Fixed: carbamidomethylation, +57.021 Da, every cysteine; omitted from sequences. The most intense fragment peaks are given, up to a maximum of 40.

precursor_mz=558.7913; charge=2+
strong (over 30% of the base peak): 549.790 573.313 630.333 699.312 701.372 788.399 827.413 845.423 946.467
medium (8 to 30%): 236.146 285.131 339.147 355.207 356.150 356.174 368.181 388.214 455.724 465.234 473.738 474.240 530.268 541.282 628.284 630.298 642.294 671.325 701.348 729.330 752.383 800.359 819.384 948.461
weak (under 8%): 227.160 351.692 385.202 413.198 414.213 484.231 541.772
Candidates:
1) GITGSAGAFHAK (confidence 0.99)
Elemental formula: C49H77N15O15 | Theoretical neutral mass: 1115.5724 Da | Intensity explained: 60% | Bond coverage: 7 of 11 | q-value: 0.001 | Source protein: Succinate--CoA ligase [ADP-forming] subunit alpha (sucD, B2UMH4) | Protein positions: 15-26 | Species: Akkermansia muciniphila | Peptide ends: one end was not made by the enzyme | Residues whose order the peaks leave open: G1-I2, A8-F9, H10-K12
Peak assignments: 355.207 y3+; 573.313 y5+; 630.333 y6+; 701.372 y7+; 788.399 y8+; 845.423 y9+; 946.467 y10+; 473.738 y10++; 827.413 y9-H2O+; 414.213 y9-H2O++; 549.790 parent-H2O++; 285.131 int FH

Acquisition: Sample source (organism): Akkermansia muciniphila ATCC BAA-835. Proteolysis was carried out with trypsin. The spectra were recorded on timsTOF Pro.